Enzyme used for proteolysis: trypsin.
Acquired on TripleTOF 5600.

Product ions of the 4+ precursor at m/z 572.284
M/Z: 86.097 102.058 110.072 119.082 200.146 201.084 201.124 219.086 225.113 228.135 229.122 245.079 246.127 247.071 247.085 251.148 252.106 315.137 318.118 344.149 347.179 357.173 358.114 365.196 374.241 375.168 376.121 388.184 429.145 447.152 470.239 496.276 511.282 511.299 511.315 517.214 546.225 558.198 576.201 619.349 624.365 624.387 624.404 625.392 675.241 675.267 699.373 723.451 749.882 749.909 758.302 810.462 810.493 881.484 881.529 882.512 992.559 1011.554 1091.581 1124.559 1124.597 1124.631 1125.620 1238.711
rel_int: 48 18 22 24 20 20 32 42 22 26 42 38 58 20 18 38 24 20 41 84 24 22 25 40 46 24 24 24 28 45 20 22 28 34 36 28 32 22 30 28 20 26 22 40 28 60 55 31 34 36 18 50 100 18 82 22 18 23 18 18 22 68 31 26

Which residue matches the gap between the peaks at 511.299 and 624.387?
Between the peaks lies a gap of 113.088, matching leucine or isoleucine (L/I), for which the residue mass is 113.084.

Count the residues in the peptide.
Number of residues: 20.

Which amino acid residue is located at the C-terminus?
Lysine (K).

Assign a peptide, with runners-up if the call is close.
VEDMAELTC(+57.02)LNEASVLHNLK (0.99)

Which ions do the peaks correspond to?
mz,ion
374.241,y3 +NLK
511.299,y4 +H
624.387,y5 +L
723.451,y6 +V
810.493,y7 +S
881.529,y8 +A
1124.597,y10 +NE
619.349,y11(2+) +L
699.373,y12(2+) +C(+57.02)
749.882,y13(2+) +T
229.122,b2 +VE
344.149,b3 +D
546.225,b5 +MA
675.267,b6 +E
992.559,y9-H2O
201.124,a2
365.196,int LHN
375.168,int LTC(+57.02)
376.121,int EDM
447.152,int EDMA
86.097,Imm-L/I
110.072,Imm-H

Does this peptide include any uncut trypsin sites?
Missed sites: 0.

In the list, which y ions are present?
y3, y4, y5, y6, y7, y8, y10, y11, y12 and y13.